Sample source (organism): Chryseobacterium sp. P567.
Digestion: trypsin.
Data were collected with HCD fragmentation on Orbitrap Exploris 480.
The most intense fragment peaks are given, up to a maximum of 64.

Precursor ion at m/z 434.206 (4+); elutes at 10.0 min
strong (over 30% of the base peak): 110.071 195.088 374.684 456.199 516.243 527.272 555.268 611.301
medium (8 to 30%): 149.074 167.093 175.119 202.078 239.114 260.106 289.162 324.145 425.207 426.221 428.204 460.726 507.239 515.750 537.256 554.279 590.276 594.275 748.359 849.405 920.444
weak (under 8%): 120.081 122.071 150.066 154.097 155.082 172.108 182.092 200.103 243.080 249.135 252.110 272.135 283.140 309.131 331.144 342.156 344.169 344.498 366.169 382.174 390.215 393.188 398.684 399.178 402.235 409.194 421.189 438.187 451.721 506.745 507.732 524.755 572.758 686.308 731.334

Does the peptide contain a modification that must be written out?
No, none to report.

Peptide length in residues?
The peptide is 16 residues long.

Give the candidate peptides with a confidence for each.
{"HGFGGVMQATHGQHNR": "99%"}

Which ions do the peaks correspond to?
* 175.119 = y1
* 289.162 = y2
* 426.221 = y3
* 554.279 = y4
* 611.301 = y5
* 748.359 = y6
* 374.684 = y6++
* 849.405 = y7
* 425.207 = y7++
* 920.444 = y8
* 460.726 = y8++
* 524.755 = y9++
* 590.276 = y10++
* 195.088 = b2
* 342.156 = b3
* 399.178 = b4
* 456.199 = b5
* 555.268 = b6
* 686.308 = b7
* 272.135 = y2-NH3
* 409.194 = y3-NH3
* 594.275 = y5-NH3
* 731.334 = y6-NH3
* 366.169 = y6-NH3++
* 451.721 = y8-H2O++
* 515.750 = y9-H2O++
* 516.243 = y9-NH3++
* 324.145 = b3-H2O
* 438.187 = b5-H2O
* 537.256 = b6-H2O
* 398.684 = b8-H2O++
* 167.093 = a2
* 428.204 = a5
* 527.272 = a6
* 172.108 = internal-QA-CO
* 200.103 = internal-QA
* 239.114 = internal-TH
* 252.110 = internal-HN
* 260.106 = internal-MQ
* 331.144 = internal-MQA
* 110.071 = imm(H)
* 120.081 = imm(F)

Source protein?
Large ribosomal subunit protein uL3 (rplC, A0A1Z3W7B3, Chryseobacterium indologenes), residues 125 to 140 (shared; other genes: 1).